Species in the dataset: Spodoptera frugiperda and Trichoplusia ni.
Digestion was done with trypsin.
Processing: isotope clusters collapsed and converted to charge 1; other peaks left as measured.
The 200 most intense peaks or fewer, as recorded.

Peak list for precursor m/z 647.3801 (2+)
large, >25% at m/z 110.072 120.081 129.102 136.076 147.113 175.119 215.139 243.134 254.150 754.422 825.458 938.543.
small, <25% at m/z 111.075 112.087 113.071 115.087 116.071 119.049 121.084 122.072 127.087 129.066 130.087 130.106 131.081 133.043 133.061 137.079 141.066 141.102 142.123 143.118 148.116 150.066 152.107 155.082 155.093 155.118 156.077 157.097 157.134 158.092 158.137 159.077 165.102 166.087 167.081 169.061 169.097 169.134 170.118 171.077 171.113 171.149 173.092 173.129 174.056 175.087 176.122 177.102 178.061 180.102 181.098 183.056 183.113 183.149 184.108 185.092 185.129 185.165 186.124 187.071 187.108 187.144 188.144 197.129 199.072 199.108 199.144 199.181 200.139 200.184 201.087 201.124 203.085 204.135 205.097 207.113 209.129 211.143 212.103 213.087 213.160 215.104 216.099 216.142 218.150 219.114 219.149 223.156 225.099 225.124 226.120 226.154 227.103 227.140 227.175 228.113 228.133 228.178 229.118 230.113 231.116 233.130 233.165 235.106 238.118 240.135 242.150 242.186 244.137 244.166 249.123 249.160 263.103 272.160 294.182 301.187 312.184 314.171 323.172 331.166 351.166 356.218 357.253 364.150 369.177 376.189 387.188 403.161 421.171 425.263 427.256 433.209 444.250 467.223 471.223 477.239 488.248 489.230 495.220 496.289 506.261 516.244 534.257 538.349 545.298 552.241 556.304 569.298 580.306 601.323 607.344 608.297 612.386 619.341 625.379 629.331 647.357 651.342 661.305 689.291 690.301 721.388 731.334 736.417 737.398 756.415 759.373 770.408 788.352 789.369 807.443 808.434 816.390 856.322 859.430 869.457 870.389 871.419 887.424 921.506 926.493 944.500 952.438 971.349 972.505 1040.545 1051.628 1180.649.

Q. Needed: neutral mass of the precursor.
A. Neutral mass = 2 × (m/z − 1.00728) = 1292.746 Da.

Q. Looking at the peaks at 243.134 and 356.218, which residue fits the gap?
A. Difference 113.084, in line with leucine or isoleucine (L/I) (residue mass 113.084).

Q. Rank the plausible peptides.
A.
1) LEILAESILHR	firm

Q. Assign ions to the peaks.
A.
m/z 243.13: b2
m/z 825.46: y7
m/z 215.14: a2
m/z 938.54: y8
m/z 175.12: y1
m/z 110.07: H immonium
m/z 754.42: y6
m/z 625.38: y5
m/z 1051.63: y9
m/z 356.22: b3
m/z 244.14: b2 13C
m/z 314.17: int LAE
m/z 425.26: y3
m/z 216.14: a2 13C
m/z 538.35: y4
m/z 158.09: y1-17
m/z 427.26: int EILA
m/z 225.12: b2-18
m/z 808.43: y7-17
m/z 737.40: y6-17
m/z 111.08: H immonium 13C
m/z 736.42: y6-18
m/z 176.12: y1 13C
m/z 807.44: y7-18
m/z 112.09: R-17 immonium
m/z 756.42: b7

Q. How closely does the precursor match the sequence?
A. By calculation the m/z is 647.3799, which means an error of +0.3 ppm.